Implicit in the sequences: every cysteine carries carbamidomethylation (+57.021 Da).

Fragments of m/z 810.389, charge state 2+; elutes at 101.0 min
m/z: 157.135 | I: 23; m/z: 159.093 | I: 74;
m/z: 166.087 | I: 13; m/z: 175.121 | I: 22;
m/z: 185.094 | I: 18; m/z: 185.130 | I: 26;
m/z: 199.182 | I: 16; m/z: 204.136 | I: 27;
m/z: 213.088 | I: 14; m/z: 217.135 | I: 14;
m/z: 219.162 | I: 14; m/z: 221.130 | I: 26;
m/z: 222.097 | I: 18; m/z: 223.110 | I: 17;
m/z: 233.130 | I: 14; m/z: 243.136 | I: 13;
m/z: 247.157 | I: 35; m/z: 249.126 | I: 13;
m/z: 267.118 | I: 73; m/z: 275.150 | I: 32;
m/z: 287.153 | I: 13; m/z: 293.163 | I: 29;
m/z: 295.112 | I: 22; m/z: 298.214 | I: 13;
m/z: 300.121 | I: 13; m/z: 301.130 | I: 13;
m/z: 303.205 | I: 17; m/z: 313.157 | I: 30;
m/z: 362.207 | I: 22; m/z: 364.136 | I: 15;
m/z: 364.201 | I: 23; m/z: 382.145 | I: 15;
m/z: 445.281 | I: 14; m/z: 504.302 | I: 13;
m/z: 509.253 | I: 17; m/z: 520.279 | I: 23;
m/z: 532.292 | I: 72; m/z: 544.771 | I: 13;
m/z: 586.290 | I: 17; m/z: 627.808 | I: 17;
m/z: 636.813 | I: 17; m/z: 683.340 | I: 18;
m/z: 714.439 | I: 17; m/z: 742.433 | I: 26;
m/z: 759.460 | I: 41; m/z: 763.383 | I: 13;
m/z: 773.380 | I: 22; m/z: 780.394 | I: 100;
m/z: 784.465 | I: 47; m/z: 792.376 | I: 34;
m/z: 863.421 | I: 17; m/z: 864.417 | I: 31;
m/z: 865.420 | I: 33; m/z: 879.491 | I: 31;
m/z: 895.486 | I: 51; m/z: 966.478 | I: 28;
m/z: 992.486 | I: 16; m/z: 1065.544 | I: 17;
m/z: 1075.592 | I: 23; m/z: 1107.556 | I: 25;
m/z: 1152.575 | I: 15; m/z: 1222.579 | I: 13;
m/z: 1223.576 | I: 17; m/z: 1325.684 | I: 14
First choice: MYSYGSFPLEANLK - 0.55
Peak labels: 267.118 (a2), 295.112 (b2), 364.136 (b3-H2O), 382.145 (b3), 445.281 (y4), 784.465 (y7), 1075.592 (y10), 1325.684 (y12)

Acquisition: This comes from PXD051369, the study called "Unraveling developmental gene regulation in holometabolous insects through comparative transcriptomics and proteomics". Species of origin: Bombyx mori. Experimental condition: material: whole animal; time: egg, freshly laid (white); stage: egg. Protease for the digest: trypsin. Peptides were fragmented with HCD and the spectra were recorded on Orbitrap Exploris 480.